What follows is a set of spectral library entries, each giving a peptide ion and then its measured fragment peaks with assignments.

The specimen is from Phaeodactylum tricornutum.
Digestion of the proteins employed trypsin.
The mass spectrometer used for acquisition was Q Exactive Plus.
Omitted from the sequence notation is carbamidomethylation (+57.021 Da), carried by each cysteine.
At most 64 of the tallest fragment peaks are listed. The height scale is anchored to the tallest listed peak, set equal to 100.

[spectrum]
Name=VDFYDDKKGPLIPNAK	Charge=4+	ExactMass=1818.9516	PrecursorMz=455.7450
"m/e","I(rel)","assignment"
"127.086","7",""
"129.102","57","y1-H2O"
"130.065","11",""
"130.086","13","y1-NH3"
"136.075","76","imm. Y"
"143.118","15",""
"147.113","19","y1"
"155.081","6",""
"158.092","7",""
"159.091","5",""
"167.081","6",""
"169.097","19",""
"175.086","10",""
"175.119","26",""
"183.149","7",""
"185.165","6",""
"187.107","15","a2"
"195.076","8",""
"197.128","5",""
"199.180","6",""
"201.123","6","y2-NH3"
"212.102","25",""
"213.087","12",""
"215.102","14","b2"
"215.126","10","y4^2+"
"217.098","6",""
"218.150","20","y2"
"226.118","8",""
"231.133","6",""
"235.107","77",""
"244.128","8",""
"251.102","5",""
"263.102","13",""
"266.149","6",""
"283.141","33","int(PNA)"
"288.202","17",""
"301.153","6",""
"315.165","9","y3-NH3"
"332.192","13","y3"
"338.181","13",""
"402.242","6",""
"409.171","9",""
"412.218","9","y4-NH3"
"427.180","7",""
"429.245","100","y4"
"501.245","8",""
"501.784","5",""
"542.328","6","y5"
"546.256","5",""
"555.366","9",""
"574.248","10",""
"575.317","6",""
"588.274","29",""
"632.829","7",""
"648.371","10","y12^2+"
"729.901","9","y13^2+"
"730.402","10","y13^2+ isotope"
"752.465","9","y7"
"754.406","9",""
"809.489","12","y8"
"867.486","7",""
"917.466","7",""
"937.579","6","y9"
"1030.561","7",""
Confidence: confident, 99%

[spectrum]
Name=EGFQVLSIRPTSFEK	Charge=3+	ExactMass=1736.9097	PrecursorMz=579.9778
"m/e","I(rel)","assignment"
"120.080","100","imm. F"
"129.102","20","y1-H2O"
"130.086","13","y1-NH3"
"136.075","20",""
"141.065","4",""
"141.102","6",""
"143.117","5",""
"144.076","3",""
"147.112","19","y1"
"157.133","4",""
"158.092","4",""
"165.102","8",""
"169.060","8","b2-H2O"
"169.096","6",""
"173.127","6","int(LS-CO)"
"175.118","14",""
"177.101","7",""
"183.113","6","int(LS-H2O)"
"185.164","7",""
"187.070","4","b2"
"200.138","6","int(QV-CO)"
"201.123","8","int(LS)"
"215.114","8",""
"228.133","3","int(QV)"
"240.133","4",""
"243.108","21",""
"244.165","3",""
"258.143","9","y2-H2O"
"276.131","12","int(FQ)"
"282.180","3",""
"288.133","8",""
"316.128","8","b3-H2O"
"333.155","12","int(GFQ)"
"341.191","6",""
"342.175","12",""
"390.209","7",""
"441.244","4",""
"444.185","10","b4-H2O"
"505.234","3",""
"524.280","13","y9-NH3^2+"
"532.788","14","y9^2+"
"543.256","3","b5-H2O"
"589.329","29","y10^2+"
"619.277","10",""
"623.353","5",""
"638.864","18","y11^2+"
"693.886","3","y12-H2O^2+"
"694.381","19","y12-NH3^2+"
"702.893","6","y12^2+"
"708.356","5","y6"
"766.341","13",""
"864.450","3","y7"
"874.508","3",""
"902.505","4",""
"918.461","5",""
"929.409","8",""
"1000.443","4",""
"1003.561","3",""
"1031.552","7",""
"1064.570","10","y9"
"1097.495","5",""
"1130.613","4",""
"1177.662","6","y10"
"1241.653","4",""
Confidence: confident, 99%

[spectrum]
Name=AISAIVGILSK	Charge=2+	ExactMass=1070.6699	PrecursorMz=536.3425
"m/e","I(rel)","assignment"
"84.081","5","imm. K-NH3"
"86.097","88","imm. L/I"
"102.055","3",""
"120.080","6",""
"129.102","8","y1-H2O"
"130.086","2","y1-NH3"
"131.081","5","int(SA-CO)"
"136.075","2",""
"147.112","6","y1"
"157.133","100","a2"
"159.076","5","int(SA)"
"171.112","2","int(GI)"
"173.127","2","int(IS-CO)"
"175.118","7",""
"185.127","28","b2"
"185.163","8","int(IV-CO)"
"187.107","2",""
"197.127","3",""
"200.138","4",""
"201.123","4","int(IS)"
"212.102","3",""
"213.158","3","int(IV)"
"215.103","2",""
"215.138","11",""
"216.133","3","y2-H2O"
"227.137","2",""
"234.143","13","y2"
"243.132","3",""
"254.148","10","b3-H2O"
"270.180","7","int(IVG)"
"272.159","15","b3"
"284.195","3","int(AIV)"
"297.190","3",""
"325.185","9","b4-H2O"
"329.182","2",""
"341.215","2","int(AIVG)"
"343.196","5","b4"
"347.227","14","y3"
"355.268","3",""
"371.227","4","int(SAIV)"
"383.265","3","int(IVGI)"
"400.253","3",""
"403.228","2",""
"410.236","4",""
"421.253","3",""
"428.247","11",""
"430.733","3",""
"442.262","3",""
"460.310","3","y4"
"502.293","3",""
"513.338","3",""
"517.331","18","y5"
"523.323","3",""
"541.332","7",""
"615.379","4",""
"616.399","19","y6"
"649.363","2",""
"729.482","9","y7"
"730.391","5",""
"763.403","4",""
"800.518","5","y8"
"829.470","5",""
"860.456","7",""
"887.550","24","y9"
Confidence: confident, 99%